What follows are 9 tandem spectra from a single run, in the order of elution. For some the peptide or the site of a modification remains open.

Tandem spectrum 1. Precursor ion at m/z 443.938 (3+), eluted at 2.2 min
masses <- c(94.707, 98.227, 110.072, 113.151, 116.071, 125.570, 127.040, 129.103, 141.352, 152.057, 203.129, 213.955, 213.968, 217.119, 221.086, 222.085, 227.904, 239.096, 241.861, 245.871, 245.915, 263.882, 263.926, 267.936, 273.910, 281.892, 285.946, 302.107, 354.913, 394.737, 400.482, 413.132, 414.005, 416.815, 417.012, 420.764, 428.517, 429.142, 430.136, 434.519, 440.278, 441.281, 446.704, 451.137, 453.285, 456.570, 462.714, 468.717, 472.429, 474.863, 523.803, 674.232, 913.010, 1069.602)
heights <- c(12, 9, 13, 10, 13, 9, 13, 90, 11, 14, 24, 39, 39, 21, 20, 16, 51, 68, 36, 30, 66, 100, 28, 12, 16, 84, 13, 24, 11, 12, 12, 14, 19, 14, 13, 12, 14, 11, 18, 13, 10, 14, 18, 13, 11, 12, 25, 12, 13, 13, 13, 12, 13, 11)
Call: unassigned

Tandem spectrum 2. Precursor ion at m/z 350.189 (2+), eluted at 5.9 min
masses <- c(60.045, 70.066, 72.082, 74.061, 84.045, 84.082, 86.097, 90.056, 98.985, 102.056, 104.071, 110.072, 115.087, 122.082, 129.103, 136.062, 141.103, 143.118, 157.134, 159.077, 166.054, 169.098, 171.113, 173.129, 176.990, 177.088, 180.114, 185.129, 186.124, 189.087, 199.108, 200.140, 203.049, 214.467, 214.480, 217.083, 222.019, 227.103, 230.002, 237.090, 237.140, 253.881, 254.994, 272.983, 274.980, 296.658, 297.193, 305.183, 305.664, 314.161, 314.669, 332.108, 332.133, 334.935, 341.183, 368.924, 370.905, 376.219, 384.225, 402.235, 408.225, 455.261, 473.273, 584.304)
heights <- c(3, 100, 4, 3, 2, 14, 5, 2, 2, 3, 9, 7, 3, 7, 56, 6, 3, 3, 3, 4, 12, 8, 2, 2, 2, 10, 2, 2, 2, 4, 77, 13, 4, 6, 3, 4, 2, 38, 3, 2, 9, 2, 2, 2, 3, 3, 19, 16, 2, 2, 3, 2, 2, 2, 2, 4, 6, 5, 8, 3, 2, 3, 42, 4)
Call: none found

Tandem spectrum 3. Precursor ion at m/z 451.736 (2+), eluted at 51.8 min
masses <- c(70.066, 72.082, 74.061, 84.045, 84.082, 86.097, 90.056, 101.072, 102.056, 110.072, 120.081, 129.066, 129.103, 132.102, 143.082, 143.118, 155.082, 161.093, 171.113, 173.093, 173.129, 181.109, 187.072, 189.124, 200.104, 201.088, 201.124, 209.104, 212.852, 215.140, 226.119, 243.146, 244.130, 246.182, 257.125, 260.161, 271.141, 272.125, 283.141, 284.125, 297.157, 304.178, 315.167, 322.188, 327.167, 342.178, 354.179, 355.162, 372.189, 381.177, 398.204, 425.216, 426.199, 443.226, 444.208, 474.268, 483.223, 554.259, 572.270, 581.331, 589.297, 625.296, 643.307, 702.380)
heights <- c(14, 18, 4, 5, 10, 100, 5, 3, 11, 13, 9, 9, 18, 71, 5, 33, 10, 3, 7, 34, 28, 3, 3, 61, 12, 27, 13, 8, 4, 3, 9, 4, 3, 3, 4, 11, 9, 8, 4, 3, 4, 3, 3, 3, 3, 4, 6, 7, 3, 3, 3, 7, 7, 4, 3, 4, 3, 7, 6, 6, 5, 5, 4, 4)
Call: no peptide assigned

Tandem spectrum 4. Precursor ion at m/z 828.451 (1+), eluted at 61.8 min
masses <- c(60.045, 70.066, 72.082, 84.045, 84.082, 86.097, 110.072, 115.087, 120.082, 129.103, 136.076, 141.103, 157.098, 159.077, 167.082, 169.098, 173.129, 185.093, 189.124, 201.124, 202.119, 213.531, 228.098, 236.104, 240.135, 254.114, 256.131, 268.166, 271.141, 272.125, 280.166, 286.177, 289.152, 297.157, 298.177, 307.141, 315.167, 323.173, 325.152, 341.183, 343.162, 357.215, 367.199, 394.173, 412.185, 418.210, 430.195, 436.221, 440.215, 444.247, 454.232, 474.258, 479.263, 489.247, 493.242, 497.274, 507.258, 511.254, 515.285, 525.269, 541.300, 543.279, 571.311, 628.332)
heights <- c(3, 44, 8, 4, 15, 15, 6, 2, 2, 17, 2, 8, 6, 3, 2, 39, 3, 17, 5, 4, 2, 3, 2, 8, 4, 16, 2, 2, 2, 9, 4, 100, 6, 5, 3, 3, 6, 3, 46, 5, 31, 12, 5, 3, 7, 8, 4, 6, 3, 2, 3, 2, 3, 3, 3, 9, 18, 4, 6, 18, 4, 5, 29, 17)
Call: SLPSSAPAV
Match confidence: about even
Close rivals: LSPSSAPAV - about even
Different peptides fit this precursor.
Ions assigned for the leading candidate: 189.124 y2 | 286.177 y3 | 357.215 y4 | 444.247 y5 | 628.332 y7 | 201.124 b2 | 298.177 b3 | 543.279 b6 | 268.166 y3-H2O | 367.199 b4-H2O | 454.232 b5-H2O | 525.269 b6-H2O | 60.045 a1 | 173.129 a2 | 515.285 a6 | 240.135 int. APA | 254.114 int. PSS-H2O | 256.131 int. SAP | 272.125 int. PSS | 343.162 int. PSSA | 440.215 int. PSSAP | 511.254 int. PSSAPA | 70.066 immonium P | 72.082 immonium V | 86.097 immonium L/I

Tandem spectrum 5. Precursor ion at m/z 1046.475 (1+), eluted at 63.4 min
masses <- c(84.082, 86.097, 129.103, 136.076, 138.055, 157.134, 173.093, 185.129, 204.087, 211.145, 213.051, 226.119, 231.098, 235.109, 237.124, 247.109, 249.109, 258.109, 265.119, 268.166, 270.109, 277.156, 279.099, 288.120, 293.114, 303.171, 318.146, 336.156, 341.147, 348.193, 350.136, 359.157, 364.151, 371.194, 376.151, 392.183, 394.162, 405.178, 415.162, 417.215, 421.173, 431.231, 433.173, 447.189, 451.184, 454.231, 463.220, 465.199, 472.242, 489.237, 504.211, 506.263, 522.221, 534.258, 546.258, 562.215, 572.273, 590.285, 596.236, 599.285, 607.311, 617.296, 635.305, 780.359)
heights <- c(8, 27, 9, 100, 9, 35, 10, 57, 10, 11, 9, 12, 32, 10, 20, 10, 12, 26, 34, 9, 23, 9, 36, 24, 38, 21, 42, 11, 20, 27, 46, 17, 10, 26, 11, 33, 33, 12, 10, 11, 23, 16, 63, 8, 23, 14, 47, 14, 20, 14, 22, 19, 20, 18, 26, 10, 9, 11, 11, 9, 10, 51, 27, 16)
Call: ALYDATYET
Match confidence: highly likely
Close rivals: none
Ions assigned: 249.109 y2 | 185.129 b2 | 348.193 b3 | 463.220 b4 | 534.258 b5 | 635.305 b6 | 231.098 y2-H2O | 394.162 y3-H2O | 617.296 b6-H2O | 780.359 b7-H2O | 157.134 a2 | 506.263 a5 | 607.311 a6 | 270.109 int. DAT-H2O | 288.120 int. DAT | 318.146 int. ATY-H2O | 336.156 int. ATY | 350.136 int. YDA | 392.183 int. LYD | 451.184 int. YDAT | 465.199 int. ATYE | 86.097 immonium L/I | 136.076 immonium Y

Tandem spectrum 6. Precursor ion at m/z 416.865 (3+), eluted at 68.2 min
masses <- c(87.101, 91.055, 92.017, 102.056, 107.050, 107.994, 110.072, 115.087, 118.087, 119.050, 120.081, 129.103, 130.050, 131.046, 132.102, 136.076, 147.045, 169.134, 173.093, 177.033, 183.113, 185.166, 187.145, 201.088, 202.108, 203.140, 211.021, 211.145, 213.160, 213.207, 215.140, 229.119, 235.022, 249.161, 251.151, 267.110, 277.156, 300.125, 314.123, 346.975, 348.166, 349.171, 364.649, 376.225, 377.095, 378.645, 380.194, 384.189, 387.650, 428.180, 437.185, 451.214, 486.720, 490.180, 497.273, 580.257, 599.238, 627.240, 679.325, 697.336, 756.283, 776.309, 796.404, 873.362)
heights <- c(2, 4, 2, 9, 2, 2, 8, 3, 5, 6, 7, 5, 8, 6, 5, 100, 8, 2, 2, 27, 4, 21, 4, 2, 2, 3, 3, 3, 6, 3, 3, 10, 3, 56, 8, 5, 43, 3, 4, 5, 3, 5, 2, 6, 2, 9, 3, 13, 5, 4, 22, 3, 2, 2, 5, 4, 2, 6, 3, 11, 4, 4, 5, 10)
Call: no peptide assigned

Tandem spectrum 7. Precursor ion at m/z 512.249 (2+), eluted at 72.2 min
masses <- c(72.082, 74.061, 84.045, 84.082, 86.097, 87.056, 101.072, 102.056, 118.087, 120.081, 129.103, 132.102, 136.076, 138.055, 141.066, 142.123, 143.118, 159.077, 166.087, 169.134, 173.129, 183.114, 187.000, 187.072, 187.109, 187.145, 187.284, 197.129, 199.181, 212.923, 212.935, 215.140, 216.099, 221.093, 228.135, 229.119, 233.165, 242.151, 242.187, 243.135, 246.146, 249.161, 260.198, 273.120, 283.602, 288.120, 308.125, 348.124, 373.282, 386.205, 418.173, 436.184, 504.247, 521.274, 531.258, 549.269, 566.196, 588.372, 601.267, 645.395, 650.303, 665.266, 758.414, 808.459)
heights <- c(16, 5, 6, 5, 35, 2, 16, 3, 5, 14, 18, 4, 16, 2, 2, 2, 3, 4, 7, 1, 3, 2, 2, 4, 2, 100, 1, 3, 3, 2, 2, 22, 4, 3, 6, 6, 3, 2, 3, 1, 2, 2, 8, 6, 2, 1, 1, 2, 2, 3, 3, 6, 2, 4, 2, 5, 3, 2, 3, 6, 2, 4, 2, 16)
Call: not identified

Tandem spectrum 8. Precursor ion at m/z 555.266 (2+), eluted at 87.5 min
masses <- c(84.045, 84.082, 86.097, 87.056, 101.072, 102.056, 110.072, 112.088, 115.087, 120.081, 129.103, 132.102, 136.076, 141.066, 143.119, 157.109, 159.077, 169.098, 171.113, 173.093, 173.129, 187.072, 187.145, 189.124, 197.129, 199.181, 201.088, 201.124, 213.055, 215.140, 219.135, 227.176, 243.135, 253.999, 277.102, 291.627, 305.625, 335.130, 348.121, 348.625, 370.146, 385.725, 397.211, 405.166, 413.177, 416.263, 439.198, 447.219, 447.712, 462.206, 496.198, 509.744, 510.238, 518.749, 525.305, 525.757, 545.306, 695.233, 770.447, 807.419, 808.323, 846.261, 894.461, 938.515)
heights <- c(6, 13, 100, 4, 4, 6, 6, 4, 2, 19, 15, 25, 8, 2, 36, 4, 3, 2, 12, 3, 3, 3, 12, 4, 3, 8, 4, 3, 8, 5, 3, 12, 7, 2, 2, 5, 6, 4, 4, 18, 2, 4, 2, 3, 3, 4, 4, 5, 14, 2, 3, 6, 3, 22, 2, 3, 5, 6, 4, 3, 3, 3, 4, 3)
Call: not identified

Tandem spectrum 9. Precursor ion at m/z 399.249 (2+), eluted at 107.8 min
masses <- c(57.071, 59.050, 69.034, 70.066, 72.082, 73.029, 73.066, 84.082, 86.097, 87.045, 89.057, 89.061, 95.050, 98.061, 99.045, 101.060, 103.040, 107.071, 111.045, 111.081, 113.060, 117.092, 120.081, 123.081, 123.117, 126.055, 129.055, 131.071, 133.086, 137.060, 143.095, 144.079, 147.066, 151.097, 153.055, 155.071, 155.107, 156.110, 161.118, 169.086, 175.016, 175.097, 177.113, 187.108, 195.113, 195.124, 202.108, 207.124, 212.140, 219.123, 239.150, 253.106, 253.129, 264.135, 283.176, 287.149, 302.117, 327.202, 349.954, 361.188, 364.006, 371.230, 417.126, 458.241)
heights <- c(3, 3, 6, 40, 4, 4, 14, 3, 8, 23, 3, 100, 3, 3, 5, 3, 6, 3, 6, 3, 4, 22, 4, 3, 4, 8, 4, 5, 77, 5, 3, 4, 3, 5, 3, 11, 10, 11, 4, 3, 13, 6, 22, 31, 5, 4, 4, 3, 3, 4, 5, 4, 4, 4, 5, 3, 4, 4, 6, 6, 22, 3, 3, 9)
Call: none found

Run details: Origin (species): Homo sapiens. Recorded for this sample: strain: HAP1; material: cultured cells; extract: HLA class I immunopeptides (W6/32 immunoprecipitation). The peptides were not produced by a protease digestion step. Run on Q Exactive HF, fragmented with HCD.